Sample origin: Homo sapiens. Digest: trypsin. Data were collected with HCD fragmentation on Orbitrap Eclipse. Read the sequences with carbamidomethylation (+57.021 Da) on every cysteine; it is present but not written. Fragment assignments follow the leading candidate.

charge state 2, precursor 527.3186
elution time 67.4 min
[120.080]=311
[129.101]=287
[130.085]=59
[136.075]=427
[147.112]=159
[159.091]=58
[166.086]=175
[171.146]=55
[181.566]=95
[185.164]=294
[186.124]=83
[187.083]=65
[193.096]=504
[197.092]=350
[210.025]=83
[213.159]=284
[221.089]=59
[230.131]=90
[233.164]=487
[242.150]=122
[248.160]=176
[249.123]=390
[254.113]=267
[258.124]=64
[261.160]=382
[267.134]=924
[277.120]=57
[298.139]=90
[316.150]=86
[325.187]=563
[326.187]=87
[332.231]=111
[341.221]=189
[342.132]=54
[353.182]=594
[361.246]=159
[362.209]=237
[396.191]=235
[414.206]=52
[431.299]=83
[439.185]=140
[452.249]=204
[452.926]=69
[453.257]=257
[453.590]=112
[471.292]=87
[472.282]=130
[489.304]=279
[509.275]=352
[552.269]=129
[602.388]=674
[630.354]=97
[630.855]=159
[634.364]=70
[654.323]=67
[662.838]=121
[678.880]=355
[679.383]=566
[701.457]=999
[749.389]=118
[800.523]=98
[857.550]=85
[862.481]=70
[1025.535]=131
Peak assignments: 147.112 = y(1); 248.160 = y(2); 361.246 = y(3); 489.304 = y(4); 602.388 = y(5); 701.457 = y(6); 800.523 = y(7); 857.550 = y(8); 197.092 = b(2); 254.113 = b(3); 353.182 = b(4); 452.249 = b(5); 129.101 = y(1)-H2O; 130.085 = y(1)-NH3; 471.292 = y(4)-H2O; 472.282 = y(4)-NH3; 325.187 = a(4); 341.221 = int(VIQ)
Best candidate: VD[Dehydrated]GVVIQLTK [fairly confident, 90%]
Modified residues: dehydration on D2
Formula: C48H84N12O14
Calculated monoisotopic mass: 1052.6230 Da
Precursor mass error: -0.3 ppm
Source protein: Mucin-5AC (MUC5AC, P98088)
Position in protein: 140-149